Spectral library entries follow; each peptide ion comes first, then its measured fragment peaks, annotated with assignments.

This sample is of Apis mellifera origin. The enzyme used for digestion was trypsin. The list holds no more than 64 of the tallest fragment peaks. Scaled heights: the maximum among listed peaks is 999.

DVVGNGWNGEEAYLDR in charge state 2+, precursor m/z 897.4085
215.102  999 <b2>; 187.109  791 <a2>; 952.432  533 <y8>; 1066.484  471 <y9>; 403.231  353 <y3>; 175.123  314 <y1>; 766.370  302 <y6>; 566.294  300 <y4>; 1309.577  294 <y11>; 637.328  270 <y5>;
1252.555  248 <y10>; 72.081  242 <immonium V>; 1480.648  194 <y13>; 290.146  182 <y2>; 159.092  131 <immonium W>; 542.251  124 <b6>; 1481.629  123 <y13 iso1>; 370.149  109; 267.097  105; 328.162  101 <int. VGNG>;
895.416  99 <y7>; 172.072  96 <int. GN>; 469.218  95; 525.224  95 <b6-NH3>; 284.160  91; 314.170  90 <b3>; 371.194  86 <b4>; 888.896  85 <parent-NH3 2+>; 1049.457  84 <y9-NH3>; 638.352  78;
495.225  72; 486.243  70; 1423.635  68 <y12>; 229.094  67 <int. GNG>; 272.132  62 <y2-H2O>; 271.137  61 <int. VGN>; 1463.629  61 <y13-NH3>; 683.334  61; 380.163  58; 301.130  56 <int. WN>;
711.330  54; 681.268  54; 748.354  54 <y6-H2O>; 157.092  52; 269.148  51; 244.118  50; 1235.522  50 <y10-NH3>; 467.177  48; 728.335  46 <b7>; 497.233  45;
404.226  45; 670.264  44; 426.174  42; 1424.616  42 <y12 iso1>; 536.323  42; 243.146  41; 781.847  40 <y14-NH3 2+>; 1579.678  40; 595.253  39; 723.342  39;
398.152  39; 440.219  39; 343.199  39 <a4>; 669.282  39
Assignment confidence: firm, 99%

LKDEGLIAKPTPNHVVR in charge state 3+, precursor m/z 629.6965
129.104  999; 919.507  347 <y8>; 302.099  261 <int. DEG>; 86.097  243 <immonium L/I>; 84.082  233 <immonium K-NH3>; 721.406  165 <y6>; 415.183  93 <int. DEGL>; 200.138  84; 245.076  83; 70.068  83 <immonium P>;
175.119  73 <y1>; 387.182  70; 130.109  68; 823.452  63 <y15 2+>; 361.205  57 <y6 2+>; 110.071  47 <immonium H>; 902.488  45 <y8-NH3>; 1047.611  44 <y9>; 1118.647  44 <y10>; 242.181  40 <b2>;
357.213  38 <b3>; 656.357  38 <b6>; 822.456  37 <y7>; 300.158  34 <int. EGL>; 197.143  33; 528.267  32; 510.315  31 <y4>; 199.116  29; 352.657  29; 416.726  28;
543.276  28 <b5>; 448.230  27 <int. PNHV>; 187.072  26; 171.115  26; 460.254  25 <y8 2+>; 274.184  24 <y2>; 226.137  24; 217.078  24; 272.128  24; 373.242  24;
284.173  23; 225.144  22; 727.393  21; 547.288  21; 765.943  21 <y14 2+>; 244.129  21; 349.155  20 <int. PNH>; 361.714  20; 155.116  18; 87.092  17;
646.327  17 <int. PTPNHV>; 417.208  17; 85.083  16; 388.197  16; 876.486  15; 591.998  15 <y16 3+>; 704.395  15 <y6-NH3>; 102.032  15; 486.224  15; 901.498  15 <y8-H2O>;
1231.715  14 <y11>; 209.137  14; 515.278  14 <a5>; 101.109  14 <immonium K>
Assignment confidence: firm, 99%